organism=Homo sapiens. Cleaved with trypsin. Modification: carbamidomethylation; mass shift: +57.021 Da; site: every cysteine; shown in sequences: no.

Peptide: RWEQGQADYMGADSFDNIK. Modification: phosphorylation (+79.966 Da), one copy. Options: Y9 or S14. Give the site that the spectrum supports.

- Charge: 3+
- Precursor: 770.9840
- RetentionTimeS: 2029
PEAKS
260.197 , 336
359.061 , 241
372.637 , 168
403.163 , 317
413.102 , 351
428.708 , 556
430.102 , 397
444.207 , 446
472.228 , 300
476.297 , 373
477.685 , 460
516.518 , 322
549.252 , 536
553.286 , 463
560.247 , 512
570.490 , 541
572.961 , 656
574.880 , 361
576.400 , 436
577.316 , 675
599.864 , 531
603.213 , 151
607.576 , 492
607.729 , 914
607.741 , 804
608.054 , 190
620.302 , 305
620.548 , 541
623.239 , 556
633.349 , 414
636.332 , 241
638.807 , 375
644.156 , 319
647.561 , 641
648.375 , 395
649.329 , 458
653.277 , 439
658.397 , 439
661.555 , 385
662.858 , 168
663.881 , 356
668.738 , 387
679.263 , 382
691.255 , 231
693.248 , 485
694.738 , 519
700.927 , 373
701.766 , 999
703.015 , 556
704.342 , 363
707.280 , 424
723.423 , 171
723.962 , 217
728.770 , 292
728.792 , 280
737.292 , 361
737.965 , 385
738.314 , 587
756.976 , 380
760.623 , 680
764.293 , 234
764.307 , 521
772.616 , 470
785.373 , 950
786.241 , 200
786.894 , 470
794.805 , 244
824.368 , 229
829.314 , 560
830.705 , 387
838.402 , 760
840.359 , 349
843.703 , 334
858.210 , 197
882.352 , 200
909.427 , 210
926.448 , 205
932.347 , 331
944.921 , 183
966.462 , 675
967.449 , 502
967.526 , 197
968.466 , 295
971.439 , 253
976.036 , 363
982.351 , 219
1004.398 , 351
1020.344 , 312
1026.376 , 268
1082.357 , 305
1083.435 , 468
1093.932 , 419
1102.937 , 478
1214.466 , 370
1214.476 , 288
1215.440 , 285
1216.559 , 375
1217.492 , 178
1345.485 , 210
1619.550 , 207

Take b9^2 at 607.741, b11^2 at 701.766 and y9 at 966.462: this evidence fits Y9 and not S14. Modification site Y9, peptide RWEQGQADY(ph)MGADSFDNIK.

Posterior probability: 99%
Peak labels:
701.766,b11^2
785.373,b6
607.741,b9^2
838.402,y7
966.462,y9
829.314,b14-H2O^2
428.708,b7^2
549.252,y10^2
693.248,b11-NH3^2
430.102,int(ADY(ph))
1214.466,b9
737.292,b12^2
260.197,y2
472.228,b3
728.770,b12-NH3^2
1026.376,b17^2
971.439,b8
794.805,b13^2
636.332,y5
909.427,y8
1345.485,b10